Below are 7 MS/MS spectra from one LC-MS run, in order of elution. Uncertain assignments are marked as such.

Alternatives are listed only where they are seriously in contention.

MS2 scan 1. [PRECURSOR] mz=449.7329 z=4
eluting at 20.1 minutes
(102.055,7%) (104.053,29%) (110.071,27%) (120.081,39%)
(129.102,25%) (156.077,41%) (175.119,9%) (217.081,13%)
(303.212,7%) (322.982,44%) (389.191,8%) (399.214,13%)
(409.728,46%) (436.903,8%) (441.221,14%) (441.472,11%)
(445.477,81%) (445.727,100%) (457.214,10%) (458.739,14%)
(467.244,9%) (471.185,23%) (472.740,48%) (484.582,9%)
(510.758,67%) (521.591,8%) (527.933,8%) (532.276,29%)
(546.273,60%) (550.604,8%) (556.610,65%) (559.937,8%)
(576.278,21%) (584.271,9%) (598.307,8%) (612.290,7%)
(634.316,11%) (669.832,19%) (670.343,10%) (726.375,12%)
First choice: KSEIAHRFKDLGEEH
Estimated confidence: 99%
Could also be: nothing close
PTMs: none | Explained intensity: 45% | Measured neutral mass: 1794.902 Da
Fragment ions:
(102.055,7%)(immonium E) (104.053,29%)(?) (110.071,27%)(immonium H) (120.081,39%)(immonium F)
(129.102,25%)(?) (156.077,41%)(y1) (175.119,9%)(?) (217.081,13%)(?)
(303.212,7%)(?) (322.982,44%)(?) (389.191,8%)(?) (399.214,13%)(?)
(409.728,46%)(?) (436.903,8%)(?) (441.221,14%)(?) (441.472,11%)(?)
(445.477,81%)(precursor-NH3++++) (445.727,100%)(precursor-NH3++++ M+1) (457.214,10%)(?) (458.739,14%)(?)
(467.244,9%)(?) (471.185,23%)(y4) (472.740,48%)(?) (484.582,9%)(y12+++)
(510.758,67%)(?) (521.591,8%)(?) (527.933,8%)(?) (532.276,29%)(?)
(546.273,60%)(?) (550.604,8%)(?) (556.610,65%)(y14+++) (559.937,8%)(?)
(576.278,21%)(?) (584.271,9%)(y5) (598.307,8%)(?) (612.290,7%)(?)
(634.316,11%)(y10++) (669.832,19%)(y11++) (670.343,10%)(?) (726.375,12%)(y12++)

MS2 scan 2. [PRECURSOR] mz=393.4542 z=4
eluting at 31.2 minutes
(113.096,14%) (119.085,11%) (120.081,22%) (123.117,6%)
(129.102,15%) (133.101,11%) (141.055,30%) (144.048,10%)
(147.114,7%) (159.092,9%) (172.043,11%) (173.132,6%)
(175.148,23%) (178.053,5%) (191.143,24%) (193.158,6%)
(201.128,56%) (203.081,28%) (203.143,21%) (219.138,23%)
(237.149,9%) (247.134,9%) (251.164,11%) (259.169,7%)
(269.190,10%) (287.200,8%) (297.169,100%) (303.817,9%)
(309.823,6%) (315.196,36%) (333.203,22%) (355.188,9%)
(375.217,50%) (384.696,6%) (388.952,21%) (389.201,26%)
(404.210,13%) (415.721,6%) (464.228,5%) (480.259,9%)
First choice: ERKAGC(cam)KNFFWK
Estimated confidence: 90%
Could also be: nothing close
PTMs: carbamidomethylation on C6 | Explained intensity: 17% | Measured neutral mass: 1569.788 Da
Fragment ions:
(113.096,14%)(?) (119.085,11%)(?) (120.081,22%)(immonium F) (123.117,6%)(?)
(129.102,15%)(y1-H2O) (133.101,11%)(?) (141.055,30%)(?) (144.048,10%)(?)
(147.114,7%)(y1) (159.092,9%)(immonium W) (172.043,11%)(?) (173.132,6%)(?)
(175.148,23%)(?) (178.053,5%)(?) (191.143,24%)(?) (193.158,6%)(?)
(201.128,56%)(?) (203.081,28%)(?) (203.143,21%)(?) (219.138,23%)(?)
(237.149,9%)(?) (247.134,9%)(?) (251.164,11%)(?) (259.169,7%)(?)
(269.190,10%)(?) (287.200,8%)(?) (297.169,100%)(?) (303.817,9%)(?)
(309.823,6%)(?) (315.196,36%)(?) (333.203,22%)(?) (355.188,9%)(?)
(375.217,50%)(?) (384.696,6%)(?) (388.952,21%)(precursor-H2O++++) (389.201,26%)(precursor-NH3++++)
(404.210,13%)(?) (415.721,6%)(b7++) (464.228,5%)(b8-NH3++) (480.259,9%)(y3)

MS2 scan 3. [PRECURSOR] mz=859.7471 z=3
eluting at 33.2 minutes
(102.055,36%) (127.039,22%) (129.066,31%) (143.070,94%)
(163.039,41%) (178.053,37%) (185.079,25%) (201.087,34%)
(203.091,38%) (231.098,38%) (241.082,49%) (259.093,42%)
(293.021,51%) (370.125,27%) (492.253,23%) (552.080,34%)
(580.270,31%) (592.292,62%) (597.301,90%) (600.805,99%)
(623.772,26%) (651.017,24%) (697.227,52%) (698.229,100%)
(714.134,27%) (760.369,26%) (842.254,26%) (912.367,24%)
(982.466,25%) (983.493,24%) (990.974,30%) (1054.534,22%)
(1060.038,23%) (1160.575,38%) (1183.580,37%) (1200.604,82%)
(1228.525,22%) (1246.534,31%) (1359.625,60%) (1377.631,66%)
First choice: EEEATNTHPPASLPSQKYPGPQAE-(amid)
Estimated confidence: 90%
Could also be: nothing close
PTMs: amidation on the C-terminus | Explained intensity: 58% | Measured neutral mass: 2576.219 Da
Fragment ions:
(102.055,36%)(a1) (127.039,22%)(?) (129.066,31%)(y1-H2O) (143.070,94%)(?)
(163.039,41%)(?) (178.053,37%)(?) (185.079,25%)(?) (201.087,34%)(internal-EA)
(203.091,38%)(?) (231.098,38%)(a2) (241.082,49%)(b2-H2O) (259.093,42%)(b2)
(293.021,51%)(?) (370.125,27%)(b3-H2O) (492.253,23%)(?) (552.080,34%)(?)
(580.270,31%)(y6-NH3) (592.292,62%)(y11-NH3++) (597.301,90%)(y6) (600.805,99%)(y11++)
(623.772,26%)(b12-H2O++) (651.017,24%)(?) (697.227,52%)(?) (698.229,100%)(?)
(714.134,27%)(?) (760.369,26%)(y7) (842.254,26%)(?) (912.367,24%)(b8)
(982.466,25%)(b18-NH3++) (983.493,24%)(?) (990.974,30%)(b18++) (1054.534,22%)(?)
(1060.038,23%)(y20++) (1160.575,38%)(?) (1183.580,37%)(y11-NH3) (1200.604,82%)(y11)
(1228.525,22%)(?) (1246.534,31%)(b12-H2O) (1359.625,60%)(b13-H2O) (1377.631,66%)(b13)

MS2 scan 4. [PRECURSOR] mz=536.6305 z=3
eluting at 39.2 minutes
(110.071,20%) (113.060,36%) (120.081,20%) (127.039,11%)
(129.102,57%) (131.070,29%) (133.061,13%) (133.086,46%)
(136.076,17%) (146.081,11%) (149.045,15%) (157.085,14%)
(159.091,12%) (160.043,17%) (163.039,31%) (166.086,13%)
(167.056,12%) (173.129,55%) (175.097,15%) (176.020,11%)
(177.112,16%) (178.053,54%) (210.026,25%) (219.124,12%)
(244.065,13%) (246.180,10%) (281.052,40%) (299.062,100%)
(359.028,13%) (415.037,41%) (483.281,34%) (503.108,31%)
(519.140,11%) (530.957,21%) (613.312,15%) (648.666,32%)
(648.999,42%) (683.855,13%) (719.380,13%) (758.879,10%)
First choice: KLDEAVAEAHLGKLN
Estimated confidence: 60%
Could also be: nothing close
Measured neutral mass: 1606.870 Da
Fragment ions:
(110.071,20%)(immonium H) (113.060,36%)(?) (120.081,20%)(?) (127.039,11%)(?)
(129.102,57%)(?) (131.070,29%)(?) (133.061,13%)(y1) (133.086,46%)(?)
(136.076,17%)(?) (146.081,11%)(?) (149.045,15%)(?) (157.085,14%)(?)
(159.091,12%)(?) (160.043,17%)(?) (163.039,31%)(?) (166.086,13%)(?)
(167.056,12%)(?) (173.129,55%)(?) (175.097,15%)(?) (176.020,11%)(?)
(177.112,16%)(?) (178.053,54%)(?) (210.026,25%)(?) (219.124,12%)(?)
(244.065,13%)(?) (246.180,10%)(?) (281.052,40%)(?) (299.062,100%)(?)
(359.028,13%)(?) (415.037,41%)(?) (483.281,34%)(?) (503.108,31%)(?)
(519.140,11%)(?) (530.957,21%)(precursor-NH3+++) (613.312,15%)(?) (648.666,32%)(?)
(648.999,42%)(?) (683.855,13%)(y13++) (719.380,13%)(?) (758.879,10%)(?)

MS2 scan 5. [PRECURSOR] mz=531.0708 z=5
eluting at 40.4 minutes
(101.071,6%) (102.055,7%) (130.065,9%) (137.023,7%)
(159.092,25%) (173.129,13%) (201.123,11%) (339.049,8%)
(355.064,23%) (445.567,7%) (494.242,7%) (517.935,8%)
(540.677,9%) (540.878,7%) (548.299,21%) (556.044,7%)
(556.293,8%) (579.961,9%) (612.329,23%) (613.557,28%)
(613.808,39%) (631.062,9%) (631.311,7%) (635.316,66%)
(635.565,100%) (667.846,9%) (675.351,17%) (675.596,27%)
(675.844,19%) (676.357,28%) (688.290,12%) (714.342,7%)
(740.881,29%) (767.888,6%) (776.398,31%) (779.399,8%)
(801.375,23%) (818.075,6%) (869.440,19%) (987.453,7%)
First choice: LSDDDRVIWAEQQYEKERSKR
Estimated confidence: 90%
Could also be: nothing close
PTMs: none | Explained intensity: 39% | Measured neutral mass: 2650.318 Da
Fragment ions:
(101.071,6%)(immonium Q) (102.055,7%)(immonium E) (130.065,9%)(?) (137.023,7%)(?)
(159.092,25%)(immonium W) (173.129,13%)(a2) (201.123,11%)(b2) (339.049,8%)(?)
(355.064,23%)(?) (445.567,7%)(?) (494.242,7%)(?) (517.935,8%)(y12+++)
(540.677,9%)(?) (540.878,7%)(?) (548.299,21%)(y8++) (556.044,7%)(?)
(556.293,8%)(?) (579.961,9%)(y13+++) (612.329,23%)(y9++) (613.557,28%)(?)
(613.808,39%)(?) (631.062,9%)(?) (631.311,7%)(?) (635.316,66%)(?)
(635.565,100%)(?) (667.846,9%)(y10-NH3++) (675.351,17%)(?) (675.596,27%)(?)
(675.844,19%)(?) (676.357,28%)(y10++) (688.290,12%)(?) (714.342,7%)(?)
(740.881,29%)(y11++) (767.888,6%)(y12-NH3++) (776.398,31%)(y12++) (779.399,8%)(y18+++)
(801.375,23%)(b7) (818.075,6%)(?) (869.440,19%)(y13++) (987.453,7%)(?)

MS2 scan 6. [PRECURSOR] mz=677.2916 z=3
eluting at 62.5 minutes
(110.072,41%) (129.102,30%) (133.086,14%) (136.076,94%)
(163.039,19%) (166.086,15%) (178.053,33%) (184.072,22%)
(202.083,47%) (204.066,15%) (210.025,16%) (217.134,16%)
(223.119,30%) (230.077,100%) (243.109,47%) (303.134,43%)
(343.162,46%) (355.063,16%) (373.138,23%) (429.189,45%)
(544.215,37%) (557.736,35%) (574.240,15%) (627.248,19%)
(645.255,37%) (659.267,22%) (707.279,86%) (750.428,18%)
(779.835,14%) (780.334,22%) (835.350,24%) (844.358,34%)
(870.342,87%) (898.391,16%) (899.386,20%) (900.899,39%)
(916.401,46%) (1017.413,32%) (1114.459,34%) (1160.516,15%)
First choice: NDLEDKNSPFYYDWHS
Estimated confidence: 99%
Could also be: nothing close
PTMs: none | Explained intensity: 69% | Measured neutral mass: 2028.853 Da
Fragment ions:
(110.072,41%)(immonium H) (129.102,30%)(?) (133.086,14%)(?) (136.076,94%)(immonium Y)
(163.039,19%)(?) (166.086,15%)(?) (178.053,33%)(?) (184.072,22%)(?)
(202.083,47%)(a2) (204.066,15%)(?) (210.025,16%)(?) (217.134,16%)(?)
(223.119,30%)(?) (230.077,100%)(b2) (243.109,47%)(y2) (303.134,43%)(?)
(343.162,46%)(b3) (355.063,16%)(?) (373.138,23%)(?) (429.189,45%)(y3)
(544.215,37%)(y4) (557.736,35%)(y8++) (574.240,15%)(?) (627.248,19%)(?)
(645.255,37%)(?) (659.267,22%)(?) (707.279,86%)(y5) (750.428,18%)(?)
(779.835,14%)(y12++) (780.334,22%)(y12++ M+1) (835.350,24%)(y13-H2O++) (844.358,34%)(y13++)
(870.342,87%)(y6) (898.391,16%)(b8-H2O) (899.386,20%)(?) (900.899,39%)(y14++)
(916.401,46%)(b8) (1017.413,32%)(y7) (1114.459,34%)(y8) (1160.516,15%)(b10)

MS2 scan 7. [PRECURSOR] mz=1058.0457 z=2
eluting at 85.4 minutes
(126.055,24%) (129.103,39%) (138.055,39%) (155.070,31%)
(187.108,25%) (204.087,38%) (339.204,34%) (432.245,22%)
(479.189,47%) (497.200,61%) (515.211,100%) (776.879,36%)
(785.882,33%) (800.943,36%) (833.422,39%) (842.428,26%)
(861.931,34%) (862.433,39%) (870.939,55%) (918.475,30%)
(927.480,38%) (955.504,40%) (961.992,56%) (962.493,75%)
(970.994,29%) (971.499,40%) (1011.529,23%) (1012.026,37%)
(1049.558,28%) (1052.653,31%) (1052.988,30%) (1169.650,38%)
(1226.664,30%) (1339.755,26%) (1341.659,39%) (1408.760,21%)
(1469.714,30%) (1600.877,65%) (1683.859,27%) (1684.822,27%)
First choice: SEGPGSPPPYKMIQTIGLSVG
Estimated confidence: 90%
Could also be: nothing close
PTMs: none | Explained intensity: 65% | Measured neutral mass: 2114.077 Da
Fragment ions:
(126.055,24%)(?) (129.103,39%)(?) (138.055,39%)(?) (155.070,31%)(?)
(187.108,25%)(internal-SV) (204.087,38%)(?) (339.204,34%)(?) (432.245,22%)(y5)
(479.189,47%)(?) (497.200,61%)(b6-H2O) (515.211,100%)(b6) (776.879,36%)(b15-H2O++)
(785.882,33%)(b15++) (800.943,36%)(y15++) (833.422,39%)(b16-H2O++) (842.428,26%)(b16++)
(861.931,34%)(b17-H2O++) (862.433,39%)(b17-NH3++) (870.939,55%)(b17++) (918.475,30%)(b18-H2O++)
(927.480,38%)(b18++) (955.504,40%)(?) (961.992,56%)(b19-H2O++) (962.493,75%)(b19-NH3++)
(970.994,29%)(b19++) (971.499,40%)(b19++ M+1) (1011.529,23%)(b20-H2O++) (1012.026,37%)(b20-NH3++)
(1049.558,28%)(?) (1052.653,31%)(?) (1052.988,30%)(?) (1169.650,38%)(?)
(1226.664,30%)(?) (1339.755,26%)(?) (1341.659,39%)(b13) (1408.760,21%)(?)
(1469.714,30%)(b14) (1600.877,65%)(y15) (1683.859,27%)(b16) (1684.822,27%)(?)

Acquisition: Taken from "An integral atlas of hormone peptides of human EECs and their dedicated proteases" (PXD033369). Organism: Homo sapiens. Experimental condition: genotype: CPE knockout. There was no protease digestion in this experiment. Spectra from Orbitrap Exploris 480.